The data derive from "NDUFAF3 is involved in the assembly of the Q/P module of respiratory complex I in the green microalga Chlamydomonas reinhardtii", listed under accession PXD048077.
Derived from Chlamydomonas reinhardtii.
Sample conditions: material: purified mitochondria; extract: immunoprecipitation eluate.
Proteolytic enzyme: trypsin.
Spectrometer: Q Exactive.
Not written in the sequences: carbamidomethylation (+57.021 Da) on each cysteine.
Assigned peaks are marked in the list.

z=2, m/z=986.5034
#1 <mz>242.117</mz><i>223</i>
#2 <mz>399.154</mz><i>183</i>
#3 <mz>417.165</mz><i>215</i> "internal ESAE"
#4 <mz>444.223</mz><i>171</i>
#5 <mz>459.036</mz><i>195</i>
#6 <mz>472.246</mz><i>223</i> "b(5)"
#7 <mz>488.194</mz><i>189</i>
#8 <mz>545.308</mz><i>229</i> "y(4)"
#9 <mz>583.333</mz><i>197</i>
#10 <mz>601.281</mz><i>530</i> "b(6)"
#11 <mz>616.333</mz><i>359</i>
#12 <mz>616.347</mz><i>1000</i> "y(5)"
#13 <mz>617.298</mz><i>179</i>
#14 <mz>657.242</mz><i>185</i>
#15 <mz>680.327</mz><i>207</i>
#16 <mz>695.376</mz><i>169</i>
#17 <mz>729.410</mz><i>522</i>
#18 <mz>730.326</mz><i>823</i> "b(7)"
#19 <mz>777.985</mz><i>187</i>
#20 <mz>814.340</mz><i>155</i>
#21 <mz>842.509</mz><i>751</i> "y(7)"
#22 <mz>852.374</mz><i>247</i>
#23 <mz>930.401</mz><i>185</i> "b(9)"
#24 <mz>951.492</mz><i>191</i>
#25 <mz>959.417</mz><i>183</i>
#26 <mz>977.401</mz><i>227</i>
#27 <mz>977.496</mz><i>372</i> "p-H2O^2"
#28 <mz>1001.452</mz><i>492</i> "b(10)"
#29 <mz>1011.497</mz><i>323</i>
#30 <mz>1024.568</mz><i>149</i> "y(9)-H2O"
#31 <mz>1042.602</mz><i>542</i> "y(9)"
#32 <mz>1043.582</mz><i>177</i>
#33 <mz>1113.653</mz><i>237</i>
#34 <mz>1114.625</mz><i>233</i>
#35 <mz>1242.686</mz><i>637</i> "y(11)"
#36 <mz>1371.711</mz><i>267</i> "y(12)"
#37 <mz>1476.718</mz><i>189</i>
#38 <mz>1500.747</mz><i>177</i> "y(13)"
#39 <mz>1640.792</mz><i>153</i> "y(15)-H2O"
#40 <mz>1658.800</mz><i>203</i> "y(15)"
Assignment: ALESAEEEAAELLALQER (near certain)
Calculated mass: 1970.9797 Da
Source protein: Protein SDA1 (CHLRE_06g277050v5, A0A2K3DNR0)
Organism: Chlamydomonas reinhardtii
Order not fixed by the main ion series: A1-E3, S4-A5, E8-A9, L15-R18